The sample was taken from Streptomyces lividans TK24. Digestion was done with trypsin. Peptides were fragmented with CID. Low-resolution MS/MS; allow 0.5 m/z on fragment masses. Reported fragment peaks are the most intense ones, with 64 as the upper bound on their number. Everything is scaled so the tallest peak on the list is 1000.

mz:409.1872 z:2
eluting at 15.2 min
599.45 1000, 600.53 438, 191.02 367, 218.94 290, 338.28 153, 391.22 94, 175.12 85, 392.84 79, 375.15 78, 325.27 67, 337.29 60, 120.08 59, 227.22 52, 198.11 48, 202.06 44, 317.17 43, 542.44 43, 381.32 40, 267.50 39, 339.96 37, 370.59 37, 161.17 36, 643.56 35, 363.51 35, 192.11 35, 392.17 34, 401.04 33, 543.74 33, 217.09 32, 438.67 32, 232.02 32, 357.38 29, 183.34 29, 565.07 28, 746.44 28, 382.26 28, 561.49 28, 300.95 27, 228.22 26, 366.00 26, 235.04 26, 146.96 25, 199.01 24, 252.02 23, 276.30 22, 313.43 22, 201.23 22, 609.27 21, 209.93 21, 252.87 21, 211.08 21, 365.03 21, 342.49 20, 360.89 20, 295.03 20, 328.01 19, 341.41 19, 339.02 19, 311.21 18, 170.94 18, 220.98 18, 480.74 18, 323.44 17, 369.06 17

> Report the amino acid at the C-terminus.
It is arginine (R).

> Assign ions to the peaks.
y5 at 599.45, y5 isotope at 600.53, a2 at 191.02, b2 at 218.94, y2 at 338.28, y1 at 175.12, immonium F at 120.08, y4 at 542.44, y6 at 746.44, b3 at 276.30, b2-H2O at 201.23

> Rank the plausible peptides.
* AFGGM(ox)YR [0.95]

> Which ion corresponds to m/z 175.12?
The peak at m/z 175.12 is y1: the last residue (R), charge 1+.